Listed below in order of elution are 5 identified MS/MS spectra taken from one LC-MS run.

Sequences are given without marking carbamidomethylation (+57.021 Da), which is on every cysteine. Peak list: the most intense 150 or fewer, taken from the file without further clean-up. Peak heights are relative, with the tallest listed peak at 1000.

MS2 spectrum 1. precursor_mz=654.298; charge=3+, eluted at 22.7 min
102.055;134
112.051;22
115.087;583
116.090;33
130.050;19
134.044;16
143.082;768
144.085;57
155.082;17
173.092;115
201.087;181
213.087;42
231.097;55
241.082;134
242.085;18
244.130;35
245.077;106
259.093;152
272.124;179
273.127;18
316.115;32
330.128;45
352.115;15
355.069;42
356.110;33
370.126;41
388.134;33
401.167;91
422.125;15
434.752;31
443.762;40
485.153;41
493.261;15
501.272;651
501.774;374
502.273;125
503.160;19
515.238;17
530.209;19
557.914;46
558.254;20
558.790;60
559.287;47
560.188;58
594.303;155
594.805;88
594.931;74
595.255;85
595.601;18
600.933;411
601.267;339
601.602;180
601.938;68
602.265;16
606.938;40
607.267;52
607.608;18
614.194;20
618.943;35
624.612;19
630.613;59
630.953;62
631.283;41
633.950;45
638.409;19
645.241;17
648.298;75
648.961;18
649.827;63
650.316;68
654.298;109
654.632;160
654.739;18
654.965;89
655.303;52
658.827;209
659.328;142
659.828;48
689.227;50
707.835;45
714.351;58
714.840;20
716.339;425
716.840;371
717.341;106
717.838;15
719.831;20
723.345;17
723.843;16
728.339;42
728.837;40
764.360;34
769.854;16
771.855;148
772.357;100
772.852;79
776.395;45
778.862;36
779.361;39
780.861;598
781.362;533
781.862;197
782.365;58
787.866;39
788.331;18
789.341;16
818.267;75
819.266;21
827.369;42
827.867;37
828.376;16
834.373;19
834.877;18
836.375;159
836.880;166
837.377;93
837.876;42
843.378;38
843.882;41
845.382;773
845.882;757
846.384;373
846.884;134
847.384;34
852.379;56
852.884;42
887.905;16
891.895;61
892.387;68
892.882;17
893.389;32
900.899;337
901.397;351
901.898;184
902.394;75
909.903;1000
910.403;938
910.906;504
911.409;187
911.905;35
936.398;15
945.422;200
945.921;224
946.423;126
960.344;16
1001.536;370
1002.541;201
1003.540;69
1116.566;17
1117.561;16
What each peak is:
102.06 imm(E)
115.09 a2+
116.09 a2+ isotope
134.04 y1+
143.08 b2+
144.09 b2+ isotope
173.09 int(AE-CO)
201.09 int(AE)
213.09 int(DP)
231.10 int(TE)
241.08 int(EE-H2O)
242.09 int(EE-H2O) isotope
244.13 a3+
245.08 y2-H2O+
259.09 int(EE)
272.12 b3+
273.13 b3+ isotope
316.12 int(DEA)
330.13 int(AEE)
370.13 int(EEE-H2O)
388.13 int(EEE)
401.17 b4+
501.27 y8++
501.77 y8++ isotope
502.27 y8++ 2nd isotope
503.16 int(EEED)
530.21 b5+
558.79 y9++
559.29 y9++ isotope
594.30 y10++
594.81 y10++ isotope
606.94 y15+++
607.27 y15+++ isotope
630.61 y16+++
630.95 y16+++ isotope
631.28 y16+++ 2nd isotope
638.41 int(PKRQK)
645.24 b6+
648.30 precursor-H2O+++
649.83 y11-H2O++
650.32 y11-NH3++
654.30 precursor+++
654.63 precursor+++ isotope
654.97 precursor+++ 2nd isotope
655.30 precursor+++ 3rd isotope
658.83 y11++
659.33 y11++ isotope
659.83 y11++ 2nd isotope
716.34 y12++
716.84 y12++ isotope
717.34 y12++ 2nd isotope
717.84 y12++ 3rd isotope
771.86 y13-H2O++
772.36 y13-H2O++ isotope
776.40 y6+
780.86 y13++
781.36 y13++ isotope
781.86 y13++ 2nd isotope
782.37 y13++ 3rd isotope
836.38 y14-H2O++
836.88 y14-H2O++ isotope
837.38 y14-H2O++ 2nd isotope
837.88 y14-H2O++ 3rd isotope
845.38 y14++
845.88 y14++ isotope
846.38 y14++ 2nd isotope
846.88 y14++ 3rd isotope
900.90 y15-H2O++
901.40 y15-H2O++ isotope
901.90 y15-H2O++ 2nd isotope
902.39 y15-H2O++ 3rd isotope
909.90 y15++
910.40 y15++ isotope
910.91 y15++ 2nd isotope
911.41 y15++ 3rd isotope
945.42 y16++
945.92 y16++ isotope
946.42 y16++ 2nd isotope
960.34 b9+
1001.54 y8+
1002.54 y8+ isotope
1003.54 y8+ 2nd isotope
1116.57 y9+
1117.56 y9+ isotope
Potential peptides:
1) AAEEEDEADPKRQKTEN(deam)	confident, 98%

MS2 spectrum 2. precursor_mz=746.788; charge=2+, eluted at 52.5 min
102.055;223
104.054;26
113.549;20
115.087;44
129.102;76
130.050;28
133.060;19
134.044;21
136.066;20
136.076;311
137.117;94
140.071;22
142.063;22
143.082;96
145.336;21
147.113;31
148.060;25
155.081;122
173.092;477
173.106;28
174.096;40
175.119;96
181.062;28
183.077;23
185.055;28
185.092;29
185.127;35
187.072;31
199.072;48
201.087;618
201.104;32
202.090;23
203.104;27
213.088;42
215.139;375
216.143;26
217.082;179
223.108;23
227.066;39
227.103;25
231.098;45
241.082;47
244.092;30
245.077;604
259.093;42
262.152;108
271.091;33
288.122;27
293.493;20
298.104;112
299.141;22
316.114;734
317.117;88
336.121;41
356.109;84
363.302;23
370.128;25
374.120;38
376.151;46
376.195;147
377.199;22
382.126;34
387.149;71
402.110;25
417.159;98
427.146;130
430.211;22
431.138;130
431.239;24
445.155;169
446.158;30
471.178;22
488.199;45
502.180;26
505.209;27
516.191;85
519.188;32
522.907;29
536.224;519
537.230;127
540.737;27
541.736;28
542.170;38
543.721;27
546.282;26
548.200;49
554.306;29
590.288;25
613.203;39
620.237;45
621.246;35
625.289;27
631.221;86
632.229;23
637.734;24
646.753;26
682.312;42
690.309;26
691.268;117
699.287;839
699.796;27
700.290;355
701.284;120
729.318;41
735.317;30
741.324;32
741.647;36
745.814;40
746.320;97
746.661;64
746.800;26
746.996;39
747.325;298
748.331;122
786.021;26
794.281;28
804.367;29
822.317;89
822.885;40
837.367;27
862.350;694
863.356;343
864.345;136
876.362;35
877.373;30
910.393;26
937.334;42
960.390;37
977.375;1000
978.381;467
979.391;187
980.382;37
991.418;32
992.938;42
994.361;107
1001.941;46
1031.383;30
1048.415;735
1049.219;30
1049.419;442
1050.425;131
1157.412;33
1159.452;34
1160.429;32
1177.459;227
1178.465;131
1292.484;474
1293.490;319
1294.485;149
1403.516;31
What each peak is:
102.06 imm(E)
136.08 imm(Y)
173.09 a2+
174.10 a2+ isotope
175.12 y1+
183.08 b2-H2O+
187.07 int(AD)
201.09 b2+
202.09 b2+ isotope
217.08 int(ED-CO)
227.07 int(ED-H2O)
245.08 int(ED)
262.15 y2+
288.12 a3+
298.10 b3-H2O+
316.11 b3+
317.12 b3+ isotope
356.11 int(EDE-H2O)
374.12 int(EDE)
376.20 y3+
377.20 y3+ isotope
417.16 a4+
427.15 b4-H2O+
431.14 int(DEAD)
445.16 b4+
446.16 b4+ isotope
488.20 a5+
516.19 b5+
536.22 y4+
537.23 y4+ isotope
613.20 b6-H2O+
631.22 b6+
632.23 b6+ isotope
637.73 y10-H2O++
646.75 y10++
699.29 y5+
700.29 y5+ isotope
794.28 b7+
862.35 y6+
863.36 y6+ isotope
977.38 y7+
978.38 y7+ isotope
979.39 y7+ 2nd isotope
1031.38 y8-NH3+
1048.42 y8+
1049.42 y8+ isotope
1050.43 y8+ 2nd isotope
1159.45 y9-H2O+
1160.43 y9-NH3+
1177.46 y9+
1178.47 y9+ isotope
1292.48 y10+
1293.49 y10+ isotope
1294.49 y10+ 2nd isotope
1403.52 y11-H2O+
Potential peptides:
1) AEDEADYYCNSR	confident, 99%

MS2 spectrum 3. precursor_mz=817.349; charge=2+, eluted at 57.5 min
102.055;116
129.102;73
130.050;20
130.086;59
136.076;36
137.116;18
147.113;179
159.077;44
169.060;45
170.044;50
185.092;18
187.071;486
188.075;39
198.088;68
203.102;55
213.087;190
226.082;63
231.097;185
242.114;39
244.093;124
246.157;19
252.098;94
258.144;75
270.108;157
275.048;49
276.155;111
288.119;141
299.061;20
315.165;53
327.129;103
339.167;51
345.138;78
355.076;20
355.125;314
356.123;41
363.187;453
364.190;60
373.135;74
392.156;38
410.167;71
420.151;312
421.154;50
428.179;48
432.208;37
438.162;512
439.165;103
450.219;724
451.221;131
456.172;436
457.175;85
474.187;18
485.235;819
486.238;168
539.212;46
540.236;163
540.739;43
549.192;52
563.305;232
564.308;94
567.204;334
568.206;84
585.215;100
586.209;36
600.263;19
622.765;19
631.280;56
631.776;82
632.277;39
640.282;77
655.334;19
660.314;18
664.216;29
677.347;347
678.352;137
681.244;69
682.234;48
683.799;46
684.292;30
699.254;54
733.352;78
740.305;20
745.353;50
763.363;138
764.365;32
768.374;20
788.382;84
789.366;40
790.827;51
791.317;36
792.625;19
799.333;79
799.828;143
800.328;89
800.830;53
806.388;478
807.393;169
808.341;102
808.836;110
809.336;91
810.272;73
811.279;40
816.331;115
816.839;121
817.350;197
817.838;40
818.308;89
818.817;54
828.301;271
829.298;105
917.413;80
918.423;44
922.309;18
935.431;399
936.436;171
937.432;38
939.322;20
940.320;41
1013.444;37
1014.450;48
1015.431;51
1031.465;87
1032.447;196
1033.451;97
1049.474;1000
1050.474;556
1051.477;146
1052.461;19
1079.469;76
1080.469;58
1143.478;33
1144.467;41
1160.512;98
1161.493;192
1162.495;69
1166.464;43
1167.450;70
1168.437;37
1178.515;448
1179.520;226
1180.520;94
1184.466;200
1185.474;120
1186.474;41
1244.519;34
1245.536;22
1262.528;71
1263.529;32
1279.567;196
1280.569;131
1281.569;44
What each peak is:
102.06 imm(E)
129.10 y1-H2O+
130.09 y1-NH3+
147.11 y1+
159.08 int(GE-CO)
169.06 b2+
187.07 int(GE)
188.08 int(GE) isotope
198.09 a3+
203.10 int(ET-CO)
213.09 int(ET-H2O)
226.08 b3+
231.10 int(ET)
244.09 int(EN)
258.14 y2-H2O+
270.11 int(GET-H2O)
276.16 y2+
288.12 int(GET)
315.17 int(NLS)
327.13 a4+
345.14 int(TEN)
355.13 b4+
363.19 y3+
364.19 y3+ isotope
373.14 int(ENE)
428.18 a5+
432.21 y4-H2O+
438.16 b5-H2O+
439.17 b5-H2O+ isotope
450.22 y4+
451.22 y4+ isotope
456.17 b5+
457.18 b5+ isotope
563.31 y5+
564.31 y5+ isotope
567.20 b6-H2O+
568.21 b6-H2O+ isotope
585.22 b6+
631.28 y11-H2O++
631.78 y11-NH3++
632.28 y11-NH3++ isotope
640.28 y11++
660.31 y6-NH3+
677.35 y6+
678.35 y6+ isotope
681.24 b7-H2O+
682.23 b7-NH3+
699.25 b7+
788.38 y7-H2O+
789.37 y7-NH3+
806.39 y7+
807.39 y7+ isotope
808.34 precursor-H2O++
808.84 precursor-H2O++ isotope
809.34 precursor-H2O++ 2nd isotope
828.30 b8+
829.30 b8+ isotope
917.41 y8-H2O+
918.42 y8-H2O+ isotope
935.43 y8+
936.44 y8+ isotope
937.43 y8+ 2nd isotope
940.32 b9-NH3+
1031.47 y9-H2O+
1032.45 y9-NH3+
1033.45 y9-NH3+ isotope
1049.47 y9+
1050.47 y9+ isotope
1051.48 y9+ 2nd isotope
1160.51 y10-H2O+
1161.49 y10-NH3+
1162.50 y10-NH3+ isotope
1166.46 b11-H2O+
1167.45 b11-NH3+
1178.52 y10+
1179.52 y10+ isotope
1180.52 y10+ 2nd isotope
1184.47 b11+
1185.47 b11+ isotope
1186.47 b11+ 2nd isotope
1262.53 y11-NH3+
1263.53 y11-NH3+ isotope
1279.57 y11+
1280.57 y11+ isotope
1281.57 y11+ 2nd isotope
Potential peptides:
1) (pyro)-QGGETENEENLSSEK	confident, 99%

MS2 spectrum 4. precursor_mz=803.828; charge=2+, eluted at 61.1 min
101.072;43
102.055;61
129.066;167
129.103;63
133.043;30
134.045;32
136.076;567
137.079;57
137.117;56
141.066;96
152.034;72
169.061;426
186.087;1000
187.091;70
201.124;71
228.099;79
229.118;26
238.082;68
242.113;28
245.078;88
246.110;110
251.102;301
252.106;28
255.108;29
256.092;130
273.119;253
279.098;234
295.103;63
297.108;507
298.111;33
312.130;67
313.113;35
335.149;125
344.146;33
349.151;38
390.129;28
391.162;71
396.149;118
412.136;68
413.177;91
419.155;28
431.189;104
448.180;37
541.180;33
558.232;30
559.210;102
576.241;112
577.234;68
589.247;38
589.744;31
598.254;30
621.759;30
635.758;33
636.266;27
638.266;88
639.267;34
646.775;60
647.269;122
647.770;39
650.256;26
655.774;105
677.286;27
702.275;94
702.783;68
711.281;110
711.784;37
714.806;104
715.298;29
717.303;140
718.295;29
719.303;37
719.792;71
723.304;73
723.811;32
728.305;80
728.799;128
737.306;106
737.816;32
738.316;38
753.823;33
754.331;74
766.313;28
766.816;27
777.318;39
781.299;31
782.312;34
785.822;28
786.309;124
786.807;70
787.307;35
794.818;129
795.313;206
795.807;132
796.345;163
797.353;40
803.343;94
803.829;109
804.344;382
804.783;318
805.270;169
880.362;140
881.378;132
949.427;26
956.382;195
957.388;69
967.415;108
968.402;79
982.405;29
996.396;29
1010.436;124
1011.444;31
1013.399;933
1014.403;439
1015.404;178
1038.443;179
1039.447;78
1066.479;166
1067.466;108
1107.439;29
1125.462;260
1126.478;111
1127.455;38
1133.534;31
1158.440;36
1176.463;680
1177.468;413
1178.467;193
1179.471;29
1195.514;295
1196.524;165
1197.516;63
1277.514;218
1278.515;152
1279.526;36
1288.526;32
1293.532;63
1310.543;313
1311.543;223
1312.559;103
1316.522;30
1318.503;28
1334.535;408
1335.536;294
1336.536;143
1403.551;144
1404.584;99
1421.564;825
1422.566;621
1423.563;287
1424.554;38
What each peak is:
101.07 imm(Q)
102.06 imm(E)
133.04 imm(C(cam))
134.05 y1+
136.08 imm(Y)
137.08 imm(Y) isotope
169.06 b2-NH3+
186.09 b2+
187.09 b2+ isotope
201.12 int(VE-CO)
228.10 int(SGT-H2O)
229.12 int(VE)
245.08 int(ED)
246.11 int(SGT)
255.11 b3-H2O+
256.09 b3-NH3+
273.12 b3+
279.10 y2-H2O+
297.11 y2+
298.11 y2+ isotope
312.13 b4-H2O+
313.11 b4-NH3+
344.15 int(VED)
412.14 y3+
413.18 b5-H2O+
431.19 b5+
541.18 y4+
576.24 b6-H2O+
598.25 b11++
646.78 b12-H2O++
647.27 b12-NH3++
647.77 b12-NH3++ isotope
655.77 b12++
702.28 y12-H2O++
711.28 y12++
711.78 y12++ isotope
728.31 b13-H2O++
728.80 b13-NH3++
737.31 b13++
766.31 y13-H2O++
766.82 y13-H2O++ isotope
794.82 precursor-H2O++
795.31 precursor-NH3++
796.35 y6+
797.35 y6+ isotope
803.83 precursor++
956.38 y7+
957.39 y7+ isotope
967.42 b9+
1013.40 y8+
1014.40 y8+ isotope
1015.40 y8+ 2nd isotope
1066.48 b10+
1158.44 y9-H2O+
1176.46 y9+
1177.47 y9+ isotope
1178.47 y9+ 2nd isotope
1179.47 y9+ 3rd isotope
1195.51 b11+
1196.52 b11+ isotope
1277.51 y10+
1278.52 y10+ isotope
1279.53 y10+ 2nd isotope
1293.53 b12-NH3+
1310.54 b12+
1311.54 b12+ isotope
1316.52 y11-H2O+
1334.54 y11+
1335.54 y11+ isotope
1336.54 y11+ 2nd isotope
1403.55 y12-H2O+
1421.56 y12+
1422.57 y12+ isotope
1423.56 y12+ 2nd isotope
1424.55 y12+ 3rd isotope
Potential peptides:
1) GQSGTYGCRVEDYD	confident, 99%

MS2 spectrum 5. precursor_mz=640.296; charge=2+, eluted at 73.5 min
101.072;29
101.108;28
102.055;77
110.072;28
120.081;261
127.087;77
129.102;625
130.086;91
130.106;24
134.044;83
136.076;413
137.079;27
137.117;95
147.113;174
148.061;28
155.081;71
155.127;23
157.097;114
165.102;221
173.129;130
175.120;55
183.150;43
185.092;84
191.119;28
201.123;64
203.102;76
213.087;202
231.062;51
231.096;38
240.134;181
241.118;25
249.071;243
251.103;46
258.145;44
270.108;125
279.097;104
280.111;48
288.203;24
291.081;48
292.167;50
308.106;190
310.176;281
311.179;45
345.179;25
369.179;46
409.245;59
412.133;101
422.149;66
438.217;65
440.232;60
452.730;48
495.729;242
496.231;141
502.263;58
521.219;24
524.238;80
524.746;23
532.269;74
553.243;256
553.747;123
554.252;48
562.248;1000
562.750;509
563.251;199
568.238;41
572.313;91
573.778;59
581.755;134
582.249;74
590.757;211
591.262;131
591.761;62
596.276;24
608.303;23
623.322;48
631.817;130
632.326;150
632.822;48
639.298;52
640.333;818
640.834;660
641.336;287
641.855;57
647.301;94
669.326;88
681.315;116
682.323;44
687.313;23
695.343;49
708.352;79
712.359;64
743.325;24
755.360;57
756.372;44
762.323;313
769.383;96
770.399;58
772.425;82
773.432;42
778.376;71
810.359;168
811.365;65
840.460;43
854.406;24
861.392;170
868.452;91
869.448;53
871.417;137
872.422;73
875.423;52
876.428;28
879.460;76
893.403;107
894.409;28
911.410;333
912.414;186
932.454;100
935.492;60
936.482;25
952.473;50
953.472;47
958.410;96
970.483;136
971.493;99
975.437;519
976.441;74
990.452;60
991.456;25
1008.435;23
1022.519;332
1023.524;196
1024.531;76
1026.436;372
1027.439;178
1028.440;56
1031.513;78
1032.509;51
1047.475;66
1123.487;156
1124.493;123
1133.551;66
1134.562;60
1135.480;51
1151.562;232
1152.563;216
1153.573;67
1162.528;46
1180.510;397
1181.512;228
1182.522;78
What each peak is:
102.06 imm(E)
127.09 int(GP-CO)
129.10 a2+
130.11 a2+ isotope
134.04 y1+
136.08 imm(Y)
137.08 imm(Y) isotope
155.08 int(GP)
157.10 b2+
185.09 int(PD-CO)
203.10 int(TE-CO)
213.09 int(PD)
231.06 y2-H2O+
231.10 int(TE)
249.07 y2+
251.10 int(YD-CO)
270.11 int(GPD)
279.10 int(YD)
369.18 b4+
412.13 y3+
553.24 y9-H2O++
553.75 y9-H2O++ isotope
554.25 y9-H2O++ 2nd isotope
562.25 y9++
562.75 y9++ isotope
563.25 y9++ 2nd isotope
573.78 b10++
581.76 y10-H2O++
582.25 y10-NH3++
590.76 y10++
591.26 y10++ isotope
591.76 y10++ 2nd isotope
681.32 y5+
682.32 y5+ isotope
712.36 int(PDTERI)
755.36 b7+
810.36 y6+
811.37 y6+ isotope
840.46 a8+
868.45 b8+
869.45 b8+ isotope
893.40 y7-H2O+
894.41 y7-H2O+ isotope
911.41 y7+
912.41 y7+ isotope
1008.44 y8-H2O+
1026.44 y8+
1027.44 y8+ isotope
1028.44 y8+ 2nd isotope
1031.51 b9+
1032.51 b9+ isotope
1123.49 y9+
1124.49 y9+ isotope
1180.51 y10+
1181.51 y10+ isotope
1182.52 y10+ 2nd isotope
Potential peptides:
1) VGPDTERIYDD	confident, 99%

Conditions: Taxonomy: Homo sapiens. Conditions of this sample: material: prostate tissue, FFPE radical prostatectomy; extract: whole cell protein extract, FASP digest; method: super-SILAC spike-in, SAX fractionation, Q Exactive. Peptides were fragmented with HCD.